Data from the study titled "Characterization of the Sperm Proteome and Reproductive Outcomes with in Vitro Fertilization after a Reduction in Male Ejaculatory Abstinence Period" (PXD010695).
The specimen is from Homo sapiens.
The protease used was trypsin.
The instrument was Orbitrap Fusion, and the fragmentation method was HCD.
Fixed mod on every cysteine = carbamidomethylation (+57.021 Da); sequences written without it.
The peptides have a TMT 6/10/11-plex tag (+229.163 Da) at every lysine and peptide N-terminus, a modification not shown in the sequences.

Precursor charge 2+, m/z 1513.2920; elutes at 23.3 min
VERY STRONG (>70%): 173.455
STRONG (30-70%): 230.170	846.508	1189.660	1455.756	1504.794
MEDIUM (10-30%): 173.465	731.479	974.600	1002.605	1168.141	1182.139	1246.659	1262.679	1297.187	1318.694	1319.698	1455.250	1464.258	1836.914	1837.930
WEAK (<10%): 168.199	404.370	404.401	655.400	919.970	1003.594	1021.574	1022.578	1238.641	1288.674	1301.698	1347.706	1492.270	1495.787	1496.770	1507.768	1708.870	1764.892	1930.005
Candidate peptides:
  SGKDGVMEMNSIEPAKETTTNV 0.90
Mods: only the fixed ones
Calculated mass: 3024.5716 Da
Precursor error: -0.7 ppm
Intensity explained: 48%
Cleavages seen: 8 of 21
Source protein: Solute carrier family 2, facilitated glucose transporter member 3 (SLC2A3, P11169)
Location: 475-496
Taxon: Homo sapiens
Residues whose order the peaks leave open: S1-K3, G5-V6, M7-E8, M9-N10, S11-I12, P14-A15, K16-V22
Identified fragments:
230.170: cleaved tag
655.400: internal EPAK
731.479: b3
846.508: b4
974.600: a6
1002.605: b6
1021.574: y7
1022.578: y7 M+1
1189.660: y9
1262.679: b8
1301.698: y10-NH3
1318.694: y10
1319.698: y10 M+1
1504.794: precursor-NH3++
1507.768: b10
1836.914: b13
1837.930: b13 M+1